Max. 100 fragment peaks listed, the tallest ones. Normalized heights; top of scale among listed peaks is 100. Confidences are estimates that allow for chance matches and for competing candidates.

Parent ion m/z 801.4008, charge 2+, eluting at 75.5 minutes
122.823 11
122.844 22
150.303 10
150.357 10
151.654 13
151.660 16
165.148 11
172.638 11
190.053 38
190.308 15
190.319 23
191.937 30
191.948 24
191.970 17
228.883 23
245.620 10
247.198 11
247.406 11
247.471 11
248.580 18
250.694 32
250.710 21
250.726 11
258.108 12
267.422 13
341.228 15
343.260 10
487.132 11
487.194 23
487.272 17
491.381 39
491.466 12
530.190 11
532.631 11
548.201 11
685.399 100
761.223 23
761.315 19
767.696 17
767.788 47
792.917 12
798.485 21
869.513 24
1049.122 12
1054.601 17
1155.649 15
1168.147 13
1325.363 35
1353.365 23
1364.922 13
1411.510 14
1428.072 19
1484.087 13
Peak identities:
| m/z | ion |
|---|---|
| 190.053 | b1+ |
| 530.190 | b4-H2O+ |
| 548.201 | b4+ |
| 685.399 | y6+ |
| 798.485 | y7+ |
| 869.513 | y8+ |
| 1054.601 | y10+ |
| 1155.649 | y11+ |
Potential peptides:
1) [Acetyl]-M[Oxidation]EQTGQALPATIQR | high
Mods: acetylation on the N-terminus and oxidation on M1; Molecular formula: C66H112N20O24S; Precursor error: -0.5 ppm; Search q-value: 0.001

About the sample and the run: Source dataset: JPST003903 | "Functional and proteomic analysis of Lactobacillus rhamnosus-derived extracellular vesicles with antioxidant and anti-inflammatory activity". Source organism: Lacticaseibacillus rhamnosus. Recorded for this sample: strain: BS-Pro-8 (KCTC 15876BP); material: bacterial vesicles (extracellular vesicles and cell-derived vesicles, pooled); method: TMT 6-plex, nano-LC C18, Orbitrap Exploris 480; tmt channels: extracellular vesicles and cell-derived vesicles. For digestion, trypsin was used. Fragmentation | HCD.